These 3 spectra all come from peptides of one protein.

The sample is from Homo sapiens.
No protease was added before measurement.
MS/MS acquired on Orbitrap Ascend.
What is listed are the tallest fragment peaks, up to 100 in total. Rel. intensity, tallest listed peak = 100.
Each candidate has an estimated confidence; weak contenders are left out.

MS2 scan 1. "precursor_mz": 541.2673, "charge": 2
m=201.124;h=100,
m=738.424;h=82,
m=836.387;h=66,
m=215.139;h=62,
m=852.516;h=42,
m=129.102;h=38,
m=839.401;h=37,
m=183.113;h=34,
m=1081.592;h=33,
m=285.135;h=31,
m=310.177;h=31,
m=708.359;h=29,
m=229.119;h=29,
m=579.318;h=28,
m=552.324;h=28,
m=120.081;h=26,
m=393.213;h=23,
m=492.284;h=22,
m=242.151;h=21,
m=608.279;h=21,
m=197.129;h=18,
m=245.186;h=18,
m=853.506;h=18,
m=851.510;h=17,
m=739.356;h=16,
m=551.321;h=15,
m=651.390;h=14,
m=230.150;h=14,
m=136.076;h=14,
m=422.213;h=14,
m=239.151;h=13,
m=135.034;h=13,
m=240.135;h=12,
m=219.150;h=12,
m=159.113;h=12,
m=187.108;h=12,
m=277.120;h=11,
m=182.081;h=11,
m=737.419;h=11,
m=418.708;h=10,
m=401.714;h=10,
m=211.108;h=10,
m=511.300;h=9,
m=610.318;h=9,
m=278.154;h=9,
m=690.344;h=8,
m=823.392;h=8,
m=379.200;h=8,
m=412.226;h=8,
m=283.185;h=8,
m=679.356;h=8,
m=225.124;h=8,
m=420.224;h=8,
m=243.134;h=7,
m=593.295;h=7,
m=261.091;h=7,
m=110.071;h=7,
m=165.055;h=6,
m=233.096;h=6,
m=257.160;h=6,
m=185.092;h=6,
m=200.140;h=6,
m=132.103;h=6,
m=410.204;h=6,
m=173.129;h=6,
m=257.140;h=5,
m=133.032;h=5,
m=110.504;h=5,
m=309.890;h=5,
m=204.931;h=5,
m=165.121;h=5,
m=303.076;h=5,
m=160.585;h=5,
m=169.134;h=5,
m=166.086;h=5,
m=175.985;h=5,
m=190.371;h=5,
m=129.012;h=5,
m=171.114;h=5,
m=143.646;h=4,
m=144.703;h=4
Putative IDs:
- EIMESLTKM: 99%
Assigned peaks: a2 (215.139) | b2-18 (225.124) | b2 (243.134) | y2 (278.154) | y3 (379.200) | y4 (492.284) | y5 (579.318) | y6-18 (690.344) | y6 (708.359) | y7 (839.401)

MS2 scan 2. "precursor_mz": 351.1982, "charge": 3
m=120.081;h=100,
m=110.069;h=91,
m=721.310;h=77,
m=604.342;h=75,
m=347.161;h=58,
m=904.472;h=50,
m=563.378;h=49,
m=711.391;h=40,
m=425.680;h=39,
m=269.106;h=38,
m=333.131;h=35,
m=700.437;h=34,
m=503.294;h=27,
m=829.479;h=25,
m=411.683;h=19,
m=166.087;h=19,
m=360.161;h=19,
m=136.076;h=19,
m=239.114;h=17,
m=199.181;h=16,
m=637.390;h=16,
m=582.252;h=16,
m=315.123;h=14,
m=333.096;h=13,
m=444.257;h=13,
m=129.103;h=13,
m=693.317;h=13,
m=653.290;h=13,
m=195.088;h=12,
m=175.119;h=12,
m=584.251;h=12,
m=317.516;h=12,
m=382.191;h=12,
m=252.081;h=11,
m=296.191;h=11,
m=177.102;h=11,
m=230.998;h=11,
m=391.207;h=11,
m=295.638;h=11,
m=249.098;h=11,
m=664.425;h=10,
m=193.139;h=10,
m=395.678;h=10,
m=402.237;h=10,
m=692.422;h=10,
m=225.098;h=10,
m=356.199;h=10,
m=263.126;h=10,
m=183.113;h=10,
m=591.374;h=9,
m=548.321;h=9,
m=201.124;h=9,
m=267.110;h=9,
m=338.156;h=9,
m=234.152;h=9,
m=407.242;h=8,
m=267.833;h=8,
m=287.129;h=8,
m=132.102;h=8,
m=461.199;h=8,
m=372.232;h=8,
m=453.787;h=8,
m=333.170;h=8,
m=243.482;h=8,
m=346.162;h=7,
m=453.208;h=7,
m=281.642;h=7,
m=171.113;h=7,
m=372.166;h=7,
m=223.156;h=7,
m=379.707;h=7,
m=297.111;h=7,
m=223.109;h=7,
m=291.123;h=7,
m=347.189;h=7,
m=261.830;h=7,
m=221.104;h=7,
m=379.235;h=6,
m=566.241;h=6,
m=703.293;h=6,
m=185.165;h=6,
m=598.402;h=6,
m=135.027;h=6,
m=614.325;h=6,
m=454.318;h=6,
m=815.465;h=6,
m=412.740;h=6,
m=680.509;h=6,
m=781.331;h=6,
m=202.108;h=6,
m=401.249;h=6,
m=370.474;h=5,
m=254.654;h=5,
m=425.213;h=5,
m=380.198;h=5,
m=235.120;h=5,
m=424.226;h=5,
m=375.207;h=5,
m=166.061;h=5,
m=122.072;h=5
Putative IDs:
- THIRLAHGF: 98%
Assigned peaks: H immonium (110.069) | F immonium (120.081) | y1 (166.087) | b2-18 (221.104) | y2 (223.109) | b2 (239.114) | b4^2+ (254.654) | y8^3+ (317.516) | y7^2+ (407.242) | int IRLA (454.318) | a6 (664.425) | b6 (692.422) | b7 (829.479)

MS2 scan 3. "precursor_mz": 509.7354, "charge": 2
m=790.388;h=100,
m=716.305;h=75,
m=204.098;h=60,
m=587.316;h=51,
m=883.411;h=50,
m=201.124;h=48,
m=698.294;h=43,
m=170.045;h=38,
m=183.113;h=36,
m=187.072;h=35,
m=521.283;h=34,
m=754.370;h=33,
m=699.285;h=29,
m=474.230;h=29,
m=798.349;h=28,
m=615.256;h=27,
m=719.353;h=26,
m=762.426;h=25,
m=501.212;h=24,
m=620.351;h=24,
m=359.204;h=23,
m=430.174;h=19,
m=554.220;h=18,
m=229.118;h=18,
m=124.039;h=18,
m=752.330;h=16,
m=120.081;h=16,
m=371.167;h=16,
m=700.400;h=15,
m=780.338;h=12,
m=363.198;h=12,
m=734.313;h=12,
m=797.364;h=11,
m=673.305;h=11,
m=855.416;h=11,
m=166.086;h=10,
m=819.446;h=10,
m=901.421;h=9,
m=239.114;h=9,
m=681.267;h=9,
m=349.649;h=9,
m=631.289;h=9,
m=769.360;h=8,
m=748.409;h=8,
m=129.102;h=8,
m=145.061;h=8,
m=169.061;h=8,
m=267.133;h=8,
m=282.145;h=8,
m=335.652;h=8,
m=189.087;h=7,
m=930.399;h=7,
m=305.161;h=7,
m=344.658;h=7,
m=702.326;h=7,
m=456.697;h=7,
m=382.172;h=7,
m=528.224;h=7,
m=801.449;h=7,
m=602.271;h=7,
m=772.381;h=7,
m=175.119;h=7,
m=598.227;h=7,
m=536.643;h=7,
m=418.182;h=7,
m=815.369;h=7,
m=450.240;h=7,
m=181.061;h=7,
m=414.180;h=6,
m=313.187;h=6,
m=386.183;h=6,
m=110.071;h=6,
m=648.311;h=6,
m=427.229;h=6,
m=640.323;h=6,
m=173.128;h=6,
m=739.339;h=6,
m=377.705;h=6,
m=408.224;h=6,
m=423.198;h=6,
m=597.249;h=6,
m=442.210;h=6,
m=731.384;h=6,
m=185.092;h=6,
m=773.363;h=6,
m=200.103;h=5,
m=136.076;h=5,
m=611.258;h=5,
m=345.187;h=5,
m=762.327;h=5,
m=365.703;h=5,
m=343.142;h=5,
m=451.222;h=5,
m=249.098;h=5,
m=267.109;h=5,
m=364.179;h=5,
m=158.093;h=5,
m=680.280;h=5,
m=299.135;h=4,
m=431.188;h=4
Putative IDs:
- SPNMANTVNA: 99%
Assigned peaks: b2 (185.092) | y2-17 (187.072) | y2 (204.098) | b3 (299.135) | int PNM (343.142) | int PNMA (414.180) | b4 (430.174) | b5 (501.212) | int PNMAN (528.224) | b6-18 (597.249) | b6-17 (598.227) | b6 (615.256) | b7-18 (698.294) | y7-18 (702.326) | b7 (716.305) | b8-18 (797.364) | b8-17 (798.349) | b8 (815.369)
Probable co-eluting peptide: EAAQVAFQR, 2+, precursor 510.27. Ions: y1 (175.119) | y4 (521.283) | y5 (620.351) | y6 (748.409) | y7 (819.446)

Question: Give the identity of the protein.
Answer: E3 ubiquitin-protein ligase HUWE1 (HUWE1, Q7Z6Z7).